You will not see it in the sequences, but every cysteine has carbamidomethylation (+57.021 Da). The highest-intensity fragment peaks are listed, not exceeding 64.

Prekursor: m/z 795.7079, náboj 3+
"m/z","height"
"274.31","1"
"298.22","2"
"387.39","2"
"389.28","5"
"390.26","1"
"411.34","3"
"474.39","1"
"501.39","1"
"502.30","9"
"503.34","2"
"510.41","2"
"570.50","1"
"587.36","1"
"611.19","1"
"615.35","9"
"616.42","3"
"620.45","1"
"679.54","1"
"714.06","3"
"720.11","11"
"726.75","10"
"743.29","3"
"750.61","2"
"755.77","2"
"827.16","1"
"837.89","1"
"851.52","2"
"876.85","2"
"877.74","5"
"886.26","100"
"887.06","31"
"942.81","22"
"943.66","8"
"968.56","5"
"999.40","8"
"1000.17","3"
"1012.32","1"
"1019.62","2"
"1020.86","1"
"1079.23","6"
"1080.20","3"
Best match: DICLIPSSAHGTNPATANMAGMR (prob. 0.90)
Molecular formula: C97H161N31O33S3 | Calculated monoisotopic mass: 2384.1035 Da | Backbone bonds with an ion: 5 of 22 | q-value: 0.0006 | Measured neutral mass: 2384.102 Da | Order not fixed by the main ion series: D1-I2, P6-A15, T16-R23
Ions assigned:
851.52,y8+
886.26,y18++
942.81,y19++
999.40,y20++
1079.23,y21++
720.11,y21+++
389.28,b3+
502.30,b4+
615.35,b5+
390.26,b3+ 13C
503.34,b4+ 13C
616.42,b5+ 13C

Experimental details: The peptides result from digestion with trypsin. Run on LTQ Orbitrap Velos. The fragment scans are low resolution (about ±0.5 m/z).